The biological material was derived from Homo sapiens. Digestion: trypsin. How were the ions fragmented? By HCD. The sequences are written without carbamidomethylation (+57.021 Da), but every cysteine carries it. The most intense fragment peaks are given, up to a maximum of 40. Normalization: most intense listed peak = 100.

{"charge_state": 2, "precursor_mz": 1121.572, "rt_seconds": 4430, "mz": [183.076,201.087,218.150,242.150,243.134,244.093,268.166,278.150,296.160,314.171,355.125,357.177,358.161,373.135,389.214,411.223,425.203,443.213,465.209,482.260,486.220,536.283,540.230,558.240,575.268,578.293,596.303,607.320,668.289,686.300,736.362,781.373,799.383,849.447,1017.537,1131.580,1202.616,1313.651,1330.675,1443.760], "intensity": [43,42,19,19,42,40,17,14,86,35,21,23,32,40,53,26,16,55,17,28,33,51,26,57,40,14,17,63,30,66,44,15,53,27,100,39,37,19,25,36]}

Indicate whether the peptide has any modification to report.
Yes, as follows: acetylation on the N-terminus.

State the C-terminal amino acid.
K, lysine.

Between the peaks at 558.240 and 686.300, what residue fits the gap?
The residue matching the gap of 128.060 is glutamine (Q), residue mass 128.059.

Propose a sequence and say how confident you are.
1) [+42.0106]-GTLEDQIIQANPALEAFGNAK, probability 99%

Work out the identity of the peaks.
183.076 (b2-18); 201.087 (b2); 218.150 (y2); 242.150 (int(QI)); 243.134 (int(LE)); 244.093 (int(DQ)); 296.160 (b3-18); 314.171 (b3); 355.125 (int(EDQ-18)); 357.177 (int(DQI)); 358.161 (int(LED)); 373.135 (int(EDQ)); 389.214 (y4); 411.223 (int(PALE)); 425.203 (b4-18); 443.213 (b4); 482.260 (int(PALEA)); 486.220 (int(LEDQ)); 536.283 (y5); 540.230 (b5-18); 558.240 (b5); 607.320 (y6); 668.289 (b6-18); 686.300 (b6); 736.362 (y7); 781.373 (b7-18); 799.383 (b7); 849.447 (y8); 1017.537 (y10); 1131.580 (y11); 1202.616 (y12); 1313.651 (y13-17); 1330.675 (y13); 1443.760 (y14)

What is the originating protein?
Myosin-6 (MYH6, P13533), residues 215 to 235 (other genes whose proteins hold it: 1).